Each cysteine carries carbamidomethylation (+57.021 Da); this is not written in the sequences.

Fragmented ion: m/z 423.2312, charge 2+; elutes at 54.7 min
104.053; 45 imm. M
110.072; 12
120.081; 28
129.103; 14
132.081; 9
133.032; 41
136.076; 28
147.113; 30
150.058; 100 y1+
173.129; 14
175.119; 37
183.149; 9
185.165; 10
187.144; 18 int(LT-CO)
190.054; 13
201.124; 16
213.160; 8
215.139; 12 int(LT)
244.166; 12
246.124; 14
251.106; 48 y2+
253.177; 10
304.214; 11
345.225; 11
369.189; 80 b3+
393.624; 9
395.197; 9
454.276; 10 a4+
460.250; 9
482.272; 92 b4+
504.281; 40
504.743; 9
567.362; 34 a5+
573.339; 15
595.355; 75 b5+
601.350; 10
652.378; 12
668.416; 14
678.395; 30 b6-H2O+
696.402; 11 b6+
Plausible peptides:
* RPDLLTM, strong
Modified residues: none
Formula: C36H64N10O11S
Precursor mass error: +0.2 ppm
Bonds covered: 4 of 6
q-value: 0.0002
Measured neutral mass: 844.448 Da
Order not shown by the fragments: R1-D3

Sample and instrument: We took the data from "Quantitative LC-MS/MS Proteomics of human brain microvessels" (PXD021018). Organism(s): Homo sapiens. Sample details: material: brain microvessels; extract: tryptic peptides (FASP). Proteins were subjected to digestion with trypsin. Which instrument and fragmentation? Q Exactive HF and HCD.